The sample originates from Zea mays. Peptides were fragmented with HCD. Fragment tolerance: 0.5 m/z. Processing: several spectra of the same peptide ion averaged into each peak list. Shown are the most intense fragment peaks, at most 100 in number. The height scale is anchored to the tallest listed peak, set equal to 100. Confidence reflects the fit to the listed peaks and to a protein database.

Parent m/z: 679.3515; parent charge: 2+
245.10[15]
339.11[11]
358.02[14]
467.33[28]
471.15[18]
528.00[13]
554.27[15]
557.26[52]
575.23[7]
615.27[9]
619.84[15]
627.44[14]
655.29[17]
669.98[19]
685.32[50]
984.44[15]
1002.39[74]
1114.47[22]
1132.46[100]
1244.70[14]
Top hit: LIEDTTSLHSGGK
Confidence: probable
Modified residues: none | Theoretical neutral mass: 1356.6885 Da | Explained intensity: 64% | Backbone bonds with an ion: 4 of 12 | Order not fixed by the main ion series: I2-E3, S7-K13
Fragment matches: b3-NH3+ (339.11); y5-H2O+ (467.33); b4+ (471.15); b5-H2O+ (554.27); y11-H2O++ (557.26); b6-H2O+ (655.29); parent-H2O++ (669.98); y7+ (685.32); y10-H2O+ (984.44); y10+ (1002.39); y11-NH3+ (1114.47); y12+ (1244.70)